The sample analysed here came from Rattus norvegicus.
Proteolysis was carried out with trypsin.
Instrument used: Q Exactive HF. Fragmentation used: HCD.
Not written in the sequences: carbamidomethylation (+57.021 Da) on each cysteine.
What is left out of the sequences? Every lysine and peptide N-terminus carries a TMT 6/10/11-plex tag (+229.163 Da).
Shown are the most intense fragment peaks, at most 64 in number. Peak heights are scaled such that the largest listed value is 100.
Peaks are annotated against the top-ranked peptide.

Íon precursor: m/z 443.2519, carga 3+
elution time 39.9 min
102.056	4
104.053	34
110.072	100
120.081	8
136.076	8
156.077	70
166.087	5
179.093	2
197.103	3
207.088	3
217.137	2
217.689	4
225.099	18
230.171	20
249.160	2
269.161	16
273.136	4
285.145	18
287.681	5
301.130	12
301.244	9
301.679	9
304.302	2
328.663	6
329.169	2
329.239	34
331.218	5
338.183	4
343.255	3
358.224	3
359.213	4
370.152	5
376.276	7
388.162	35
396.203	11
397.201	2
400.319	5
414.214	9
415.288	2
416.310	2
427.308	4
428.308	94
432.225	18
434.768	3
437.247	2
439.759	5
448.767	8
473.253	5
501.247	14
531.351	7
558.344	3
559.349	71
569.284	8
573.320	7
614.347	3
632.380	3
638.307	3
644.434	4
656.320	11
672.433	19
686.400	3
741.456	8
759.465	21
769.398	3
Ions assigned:
y1 +H	156.077
y2 +I	269.161
y3 +Y	432.225
y4 +H	569.284
y4 2+	285.145
y5 +S	656.320
y5 2+	328.663
y6 +L	769.398
b1 +V	329.239
b2 +V	428.308
b3 +M	559.349
b4 +L	672.433
b5 +S	759.465
b6 2+ +H	448.767
y3-H2O	414.214
y5-H2O	638.307
b5-H2O	741.456
b6-H2O 2+	439.759
a1	301.244
a3	531.351
a4	644.434
precursor-H2O 3+	437.247
int SH-CO	197.103
int SH-H2O	207.088
int SH	225.099
int HY-CO	273.136
int HY	301.130
int LSH	338.183
int SHY-H2O	370.152
int SHY	388.162
int LSHY	501.247
M immonium	104.053
H immonium	110.072
Y immonium	136.076
tag ion	230.171
What it could be: {"VVMLSHYIH": "near certain"}
Formula: C59[13C]4H99N14[15N]O14S
Precursor error: +1.3 ppm
Bonds covered: 8 of 8
Neutral mass: 1326.734 Da
Termini: one end was not made by the enzyme